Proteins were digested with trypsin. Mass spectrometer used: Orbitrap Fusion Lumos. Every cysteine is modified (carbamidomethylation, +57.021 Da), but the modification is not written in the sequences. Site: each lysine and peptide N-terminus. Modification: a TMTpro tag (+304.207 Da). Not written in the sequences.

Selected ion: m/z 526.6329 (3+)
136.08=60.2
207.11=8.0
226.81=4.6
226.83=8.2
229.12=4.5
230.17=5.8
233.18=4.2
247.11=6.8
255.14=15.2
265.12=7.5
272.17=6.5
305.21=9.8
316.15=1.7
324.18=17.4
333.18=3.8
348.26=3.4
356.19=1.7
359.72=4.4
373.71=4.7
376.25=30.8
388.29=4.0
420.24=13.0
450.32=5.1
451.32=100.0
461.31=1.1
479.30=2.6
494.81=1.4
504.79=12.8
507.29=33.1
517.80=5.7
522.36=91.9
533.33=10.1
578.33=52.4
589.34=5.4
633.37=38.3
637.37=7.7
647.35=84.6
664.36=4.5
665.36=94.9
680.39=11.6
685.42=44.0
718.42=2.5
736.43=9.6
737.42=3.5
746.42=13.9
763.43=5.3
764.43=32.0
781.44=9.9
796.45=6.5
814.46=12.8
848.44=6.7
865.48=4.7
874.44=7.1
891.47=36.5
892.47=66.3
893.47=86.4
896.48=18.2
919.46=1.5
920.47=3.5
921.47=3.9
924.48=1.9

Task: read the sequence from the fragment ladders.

A precursor at m/z 526.6329 with charge 3+ means a neutral mass of 1576.877 Da.

Starting from water plus a proton (19.018), the y series reads from the C-terminus:
y1 451.32: +432.30 = K(+304.21)
y2 522.36: +71.04 = A
y3 685.42: +163.06 = Y
y4 814.46: +129.04 = E
Whole peptide (MH+) minus the last y ion: 763.42 = unidentified residues

b-ion series, N-terminus onward, starting at 1.007 (a proton):
b1 376.25: +375.24 = A with the terminal +304.21
b2 507.29: +131.04 = M
b3 578.33: +71.04 = A
b4 665.36: +87.03 = S
b5 764.43: +99.07 = V
b6 893.47: +129.04 = E
Subtract the last b ion from the whole peptide (MH+, less water): 666.40 = unidentified residues

This spectrum was matched to AMASVEYAK, which has a computed mass of 1576.878 Da.

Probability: 99%
Interpreted peaks: y1 451.32; b4 665.36; y2 522.36; b6 893.47; b4-H2O 647.35; Y immonium 136.08; b3 578.33; y3 685.42; b2 507.29; b5 764.43; b1 376.25; b5-H2O 746.42; y4 814.46; tag ion 305.21; a5 736.43; a4 637.37; y4-H2O 796.45; a6 865.48; int(VE) 229.12; a1 348.26; a2 479.30; int(SVE) 316.15